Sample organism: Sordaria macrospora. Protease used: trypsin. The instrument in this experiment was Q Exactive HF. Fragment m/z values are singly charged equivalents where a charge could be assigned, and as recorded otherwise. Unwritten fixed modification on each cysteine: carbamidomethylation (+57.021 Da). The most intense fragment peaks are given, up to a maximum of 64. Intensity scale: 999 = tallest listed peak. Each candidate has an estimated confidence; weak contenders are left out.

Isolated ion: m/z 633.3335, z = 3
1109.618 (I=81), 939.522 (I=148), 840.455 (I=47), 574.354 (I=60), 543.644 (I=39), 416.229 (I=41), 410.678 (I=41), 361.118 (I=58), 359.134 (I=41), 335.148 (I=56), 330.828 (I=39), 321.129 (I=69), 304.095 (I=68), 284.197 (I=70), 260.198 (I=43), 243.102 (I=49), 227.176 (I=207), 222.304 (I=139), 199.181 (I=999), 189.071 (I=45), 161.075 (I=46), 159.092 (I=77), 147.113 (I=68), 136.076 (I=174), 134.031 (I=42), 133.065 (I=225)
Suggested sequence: LLGMGDMAGLVEHVQSLK
Estimated confidence: high
PTMs: none
Chemical formula: C82H140N22O25S2
Calculated monoisotopic mass: 1896.9801 Da
Precursor error: -0.8 ppm
Backbone bonds with an ion: 8 of 17
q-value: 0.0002
Protein: Signal recognition particle 54 kDa protein (SMACR_05070, A0A8S8ZRL2)
Measured neutral mass: 1896.979 Da
Peak assignments: 199.181 is a(2); 227.176 is b(2); 939.522 is y(8); 1109.618 is y(10); 284.197 is b(3); 147.113 is y(1); 304.095 is int(MGD); 574.354 is y(5); 361.118 is int(GMGD); 840.455 is y(7); 161.075 is int(GM-28); 189.071 is int(GM); 260.198 is y(2)